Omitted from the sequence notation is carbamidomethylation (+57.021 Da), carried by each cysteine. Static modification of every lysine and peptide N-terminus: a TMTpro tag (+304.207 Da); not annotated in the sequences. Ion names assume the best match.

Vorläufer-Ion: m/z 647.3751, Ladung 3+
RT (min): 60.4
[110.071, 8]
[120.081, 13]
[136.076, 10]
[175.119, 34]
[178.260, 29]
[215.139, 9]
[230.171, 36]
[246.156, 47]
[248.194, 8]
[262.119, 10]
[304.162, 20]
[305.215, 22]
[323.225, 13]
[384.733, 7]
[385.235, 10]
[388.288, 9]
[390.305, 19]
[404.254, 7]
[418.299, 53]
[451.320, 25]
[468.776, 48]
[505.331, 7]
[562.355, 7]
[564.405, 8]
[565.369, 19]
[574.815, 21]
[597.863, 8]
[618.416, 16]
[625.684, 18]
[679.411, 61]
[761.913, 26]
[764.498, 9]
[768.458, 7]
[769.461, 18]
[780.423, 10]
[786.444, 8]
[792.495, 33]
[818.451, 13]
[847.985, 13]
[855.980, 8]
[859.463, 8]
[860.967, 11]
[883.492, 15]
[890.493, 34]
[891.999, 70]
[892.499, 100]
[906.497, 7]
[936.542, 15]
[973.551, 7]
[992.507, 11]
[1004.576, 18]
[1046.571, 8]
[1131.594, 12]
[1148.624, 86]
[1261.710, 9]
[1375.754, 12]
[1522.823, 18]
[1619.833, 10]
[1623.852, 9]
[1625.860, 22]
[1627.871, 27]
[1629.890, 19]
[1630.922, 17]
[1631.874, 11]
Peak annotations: 175.119 (y1 +R) | 246.156 (y2 +A) | 404.254 (y4++ +KE) | 936.542 (y5 +E) | 468.776 (y5++) | 1148.624 (y7 +PD) | 574.815 (y7++) | 1261.710 (y8 +I) | 1375.754 (y9 +N) | 1522.823 (y10 +F) | 761.913 (y10++) | 418.299 (b1 +I) | 565.369 (b2 +F) | 679.411 (b3 +N) | 792.495 (b4 +I) | 1004.576 (b6 +PD) | 847.985 (b9++ +EKE) | 1131.594 (y7-NH3) | 390.305 (a1) | 764.498 (a4) | 262.119 (int(FN)) | 562.355 (int(EK)) | 120.081 (immonium F) | 305.215 (cleaved tag)
Possible identities:
1. IFNIPDEKEAR | almost certain
Modified residues: only the fixed ones; Chemical formula: C75[13C]14H144N18[15N]4O25; Calculated monoisotopic mass: 1939.1024 Da; Explained intensity: 47%; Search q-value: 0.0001; Measured neutral mass: 1939.103 Da

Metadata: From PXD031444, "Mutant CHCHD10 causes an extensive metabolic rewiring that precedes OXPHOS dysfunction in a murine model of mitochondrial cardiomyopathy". Species of origin: Mus musculus. The sample: material: heart. Proteolytic enzyme: trypsin. Fragmentation: HCD; instrument: Orbitrap Fusion Lumos.